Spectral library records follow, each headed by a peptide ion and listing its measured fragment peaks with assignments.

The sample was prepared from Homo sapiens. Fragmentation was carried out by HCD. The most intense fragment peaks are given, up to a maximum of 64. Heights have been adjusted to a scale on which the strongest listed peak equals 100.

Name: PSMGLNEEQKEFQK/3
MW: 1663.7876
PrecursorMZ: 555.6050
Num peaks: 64
101.071 26 Imm-Q
102.055 89 Imm-E
104.053 16 Imm-M
110.071 25
120.081 75 Imm-F
129.066 12
129.102 99 y1-H2O
130.049 14
130.064 13
130.086 22 y1-NH3
132.081 13
136.076 100
137.103 11
137.116 48
143.081 14
143.118 16
147.113 41 y1
152.071 14
155.127 26
157.097 51 a2
159.091 45
167.081 18 b2-H2O
170.060 29
175.119 15
185.092 48 b2
185.128 17
186.087 14
191.084 12
199.180 16
201.123 14
213.085 13
215.138 21
217.082 14
240.133 11
243.132 15
245.076 11
249.158 11
258.145 12 y2-NH3
276.101 20 int. SMG
304.160 12
305.127 10
389.700 10
422.237 17 y3
549.903 20
550.245 13
550.573 10
551.292 15
576.265 13
590.290 21 y9++
590.782 11
658.290 13
675.338 41 y11++
707.824 10
717.307 12
717.809 18
739.826 17
740.854 49 y12++
775.861 13 y13-NH3++
784.374 73 y13++
835.319 12
884.378 14
893.416 12
936.477 10 y7
950.367 13
Probability correct: 99%

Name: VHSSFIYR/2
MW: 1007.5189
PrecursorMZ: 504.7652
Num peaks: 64
110.072 42 Imm-H
120.081 7 Imm-F
129.103 4
136.076 5 Imm-Y
143.118 14
149.045 10
158.093 4 y1-NH3
164.119 9
166.062 24
167.056 3
171.113 3
175.120 15 y1
176.120 2
206.093 3
207.088 2 int. HS-H2O
209.140 13 a2
220.109 24
221.085 3
225.099 9 int. HS
237.135 59 b2
244.093 3
255.146 2
272.172 2
276.145 2
281.052 9
283.051 4
288.146 4
299.062 25
301.060 14
304.130 6 int. SSF-H2O
306.158 4 b3-H2O
321.156 10 y2-NH3
322.140 5 int. SSF
324.166 3 b3
338.182 4 y2
344.978 4
345.978 6
346.974 4
360.031 4
361.027 3
416.038 6
417.034 5
418.997 2
434.240 2 y3-NH3
435.224 2 int. SSFI
437.226 3
437.719 3
446.228 20 y7-H2O++
451.267 2 y3
455.234 14 y7++
487.252 3
495.763 3 precursor-H2O++
524.230 4
598.338 7 y4
661.290 3
667.358 2 y5-H2O
672.403 2
685.369 24 y5
736.377 2
754.390 9 y6-H2O
755.383 5
772.401 100 y6
782.382 11
909.456 3 y7
Probability correct: 90%

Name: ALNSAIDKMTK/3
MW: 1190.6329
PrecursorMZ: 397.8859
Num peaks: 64
84.045 4
84.082 27 Imm-K-NH3
86.097 100 Imm-L/I
87.056 9 Imm-N
88.040 3 Imm-D
100.076 2
101.071 3
104.053 4 Imm-M
110.072 5
115.050 1
120.081 4
129.066 2
129.102 27 y1-H2O
130.087 12 y1-NH3
131.082 5 int. SA-CO
136.076 4
145.097 3
147.113 15 y1
157.061 5
157.134 82 a2
159.077 5 int. SA
159.113 6
173.092 2
174.088 14 int. NS-CO
182.081 3
184.072 2 int. NS-H2O
185.129 15 b2
202.082 16 int. NS
211.108 2
228.134 4 int. LN
230.150 3 y2-H2O
244.129 4 int. DK
248.161 7 y2
255.109 3 int. NSA-H2O
256.093 3
270.193 1
273.119 10 int. NSA
341.182 1
348.744 3
368.208 5 y6++
379.202 8 y3
403.725 6 y7++
438.235 4 y8-H2O++
447.240 16 y8++
452.234 5
484.325 3
486.743 3
495.258 7 y9-H2O++
495.750 11 y9-NH3++
503.820 3
504.264 17 y9++
507.297 8 y4
552.294 3 y10-NH3++
560.803 4 y10++
561.306 4 y10++ M+1
599.432 2
612.381 2
622.322 16 y5
717.390 2
734.425 2
735.408 17 y6
806.446 13 y7
893.479 7 y8
903.455 3
Probability correct: 99%

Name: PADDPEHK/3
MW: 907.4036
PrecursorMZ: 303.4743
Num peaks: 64
110.072 39 Imm-H
111.117 23
129.102 32 y1-H2O
130.086 13 y1-NH3
133.061 9
141.066 13
141.102 30 a2
142.589 6 y2++
143.118 11
147.113 19 y1
156.077 24
159.076 9 int. AD-CO
169.097 33 b2
171.113 6
175.119 10
185.056 5
187.071 14 int. AD
187.144 7
199.108 7 int. PE-CO
199.169 11
201.123 7
203.066 4 int. DD-CO
208.883 5
213.992 4
221.103 10
226.894 9
227.102 6 int. PE
228.621 4
229.118 6
231.061 4 int. DD
237.626 12
246.632 41 y4-H2O++
248.151 4
249.098 25 int. EH-H2O
255.637 61 y4++
266.161 17 y2-H2O
267.109 29 int. EH
274.933 16
275.106 3
280.867 12
284.124 44 b3
284.172 29 y2
285.124 6
286.152 6
295.104 5
313.151 5 y5++
320.956 4
346.150 6 int. PEH-H2O
346.688 8
353.147 4
364.163 11 int. PEH
377.193 9
382.172 18
390.662 4
395.204 31 y3-H2O
399.151 100 b4
403.232 5
406.182 5 y7++
413.214 17 y3
474.248 4
492.254 4 y4-H2O
510.266 38 y4
625.294 6 y5
740.316 7 y6
Probability correct: 99%

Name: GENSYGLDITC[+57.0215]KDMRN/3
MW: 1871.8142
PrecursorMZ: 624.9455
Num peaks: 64
102.056 22 Imm-E
110.072 25
120.081 25
124.040 12
129.103 20
133.043 11 Imm-C(cam)
133.128 12
136.076 52 Imm-Y
137.117 12
141.066 63
143.118 14
159.077 97 a2
171.113 12
171.149 11
174.088 12
175.119 26
187.071 79 b2
188.104 17
201.123 18
202.082 25
216.098 47
217.138 14
221.091 13
223.108 19
223.156 23
225.043 14
239.095 51
245.132 18
251.150 23
286.140 31 int. GLD
295.103 21
301.115 13 b3
306.159 93
308.124 15 int. SYG
347.136 16 int. NSY-H2O
359.174 17
363.167 25
364.152 12
365.145 14 int. NSY
369.123 13
412.183 12 y6++
421.184 21
449.205 20 int. YGLD
460.224 12
462.705 30 y7++
506.189 13
519.247 14 y8++
576.760 18 y9++
661.811 25 y11++
663.320 28 y5
743.341 24 y12++
757.383 11
786.857 14 y13++
787.369 17
822.447 18
823.354 53 y6
825.349 12
903.523 14
924.402 100 y7
998.506 28
1035.541 14
1037.484 24 y8
1152.517 40 y9
1322.612 18 y11
Probability correct: 99%

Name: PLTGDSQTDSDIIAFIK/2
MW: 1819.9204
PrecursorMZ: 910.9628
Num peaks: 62
120.081 43 Imm-F
120.087 4
128.843 4
129.102 22 y1-H2O
130.086 23 y1-NH3
136.075 4
147.112 39 y1
183.149 59 a2
183.162 6
185.128 6 int. IA
193.923 4
204.883 4
211.145 50 b2
211.160 5
219.109 6
247.944 5
260.196 34 y2
274.102 11 int. TGD
294.181 8 b3-H2O
312.190 14 b3
338.137 6
369.716 6
407.265 49 y3
412.250 6
471.181 10
478.300 64 y4
484.237 40 b5
509.283 7
527.288 8
535.240 6
591.385 28 y5
612.377 10
615.774 13
640.376 77
672.322 7
699.322 9 b7
701.361 9
704.467 14 y6
708.336 12
788.873 10
828.094 84
828.432 100
828.762 79
845.163 7
850.512 34
860.402 8
901.953 34 precursor-H2O++
906.533 24 y8
946.442 23
1021.551 37 y9
1038.507 23
1039.518 26
1112.052 21
1117.458 36 b11
1122.605 61 y10
1123.636 44
1124.587 10
1230.549 26 b12
1250.628 9
1337.687 28 y12
1509.759 31
1610.780 36 y15
Probability correct: 90%